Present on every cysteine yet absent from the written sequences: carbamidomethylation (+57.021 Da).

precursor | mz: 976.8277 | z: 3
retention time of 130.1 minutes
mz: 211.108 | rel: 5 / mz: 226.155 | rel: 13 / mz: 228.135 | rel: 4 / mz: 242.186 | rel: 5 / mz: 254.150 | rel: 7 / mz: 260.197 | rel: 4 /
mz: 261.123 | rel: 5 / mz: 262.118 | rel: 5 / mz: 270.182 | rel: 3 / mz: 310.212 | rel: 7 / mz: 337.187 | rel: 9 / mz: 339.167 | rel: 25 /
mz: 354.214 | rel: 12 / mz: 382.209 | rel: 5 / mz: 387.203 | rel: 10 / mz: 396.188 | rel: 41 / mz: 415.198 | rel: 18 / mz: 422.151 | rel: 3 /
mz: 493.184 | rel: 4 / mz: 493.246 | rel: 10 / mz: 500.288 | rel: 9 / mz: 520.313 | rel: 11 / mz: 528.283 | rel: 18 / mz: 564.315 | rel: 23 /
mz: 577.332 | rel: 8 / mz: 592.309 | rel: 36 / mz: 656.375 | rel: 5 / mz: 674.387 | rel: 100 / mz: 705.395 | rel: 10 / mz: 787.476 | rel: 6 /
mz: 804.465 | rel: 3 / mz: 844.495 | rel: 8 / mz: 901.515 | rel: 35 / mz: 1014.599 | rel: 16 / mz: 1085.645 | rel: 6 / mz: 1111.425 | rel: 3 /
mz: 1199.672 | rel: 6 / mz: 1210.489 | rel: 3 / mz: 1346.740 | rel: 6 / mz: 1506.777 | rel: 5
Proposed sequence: [Gln->pyro-Glu]-QVQGPVLVEDTCLCFNALGGLPGPYIK
Assignment confidence: confident, 99%
Alternative assignments: nothing close
Elemental formula: C132H206N32O39S2; Theoretical neutral mass: 2927.4561 Da; Backbone bonds with an ion: 19 of 26; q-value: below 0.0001; Organism: Homo sapiens; Order taken from the database: Q1-V2, E9-L13, P24-Y25, I26-K27
Peak identities: 211.108 b2, 228.135 int. VQ, 242.186 y2-H2O, 254.150 int. GPV, 260.197 y2, 261.123 int. PY, 262.118 int. FN, 310.212 int. PVL, 339.167 b3, 382.209 int. VQGP, 396.188 b4, 415.198 int. PGPY, 422.151 int. CFN, 493.184 int. CFNA, 493.246 b5, 520.313 y4, 528.283 int. PGPYI, 564.315 a6, 577.332 y5, 592.309 b6, 674.387 y6, 705.395 b7, 787.476 y7, 804.465 b8, 844.495 y8, 901.515 y9, 1014.599 y10, 1085.645 y11, 1199.672 y12, 1346.740 y13, 1506.777 y14

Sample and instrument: Sample from Homo sapiens. Recorded for this sample: strain: UM-UC-3; material: cultured cells; genotype: HDAC5 overexpression (lentiviral); health: urothelial carcinoma; medium: DMEM GlutaMAX with 10% fetal calf serum. Digestion of the proteins employed trypsin. The measurements used Q Exactive as the mass spectrometer and HCD for fragmentation.